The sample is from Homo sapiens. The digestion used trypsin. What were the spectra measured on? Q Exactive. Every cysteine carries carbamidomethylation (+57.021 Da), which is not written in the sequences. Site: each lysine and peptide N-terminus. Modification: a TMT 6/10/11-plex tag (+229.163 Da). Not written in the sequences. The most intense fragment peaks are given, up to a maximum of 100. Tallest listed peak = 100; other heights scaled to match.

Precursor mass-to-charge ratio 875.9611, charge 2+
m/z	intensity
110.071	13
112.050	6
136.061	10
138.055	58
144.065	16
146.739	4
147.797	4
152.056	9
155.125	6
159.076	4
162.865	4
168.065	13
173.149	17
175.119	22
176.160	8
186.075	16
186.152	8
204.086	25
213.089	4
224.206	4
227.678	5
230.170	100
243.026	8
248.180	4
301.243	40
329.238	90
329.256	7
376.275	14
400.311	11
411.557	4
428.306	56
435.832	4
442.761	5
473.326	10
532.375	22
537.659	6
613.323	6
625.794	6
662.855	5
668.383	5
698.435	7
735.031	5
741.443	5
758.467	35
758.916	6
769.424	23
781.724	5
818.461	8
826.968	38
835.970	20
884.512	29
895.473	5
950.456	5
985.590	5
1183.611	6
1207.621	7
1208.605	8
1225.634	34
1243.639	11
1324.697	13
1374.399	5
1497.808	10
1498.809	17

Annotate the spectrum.
ion	m/z
y1	175.119
intact tag	230.170
a1	301.243
b1	329.238
a2	400.311
b2	428.306
y6-H3PO4²⁺	442.761
y2	532.375
y9-H3PO4²⁺	613.323
y10-H3PO4²⁺	662.855
y4-NH3	741.443
y4	758.467
b5	769.424
precursor-H3PO4²⁺	826.968
y6-H3PO4	884.512
b7-H3PO4	895.473
y9-H3PO4	1225.634
y10-H3PO4	1324.697

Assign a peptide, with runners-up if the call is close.
VVPEDGS[Phospho]PEKR
P(correct): 99%

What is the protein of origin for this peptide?
A-kinase anchor protein 17A (AKAP17A, Q02040), residues 531 to 541.

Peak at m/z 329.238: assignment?
m/z 329.238 is identified as b1, representing the first residue (V), charge 1+.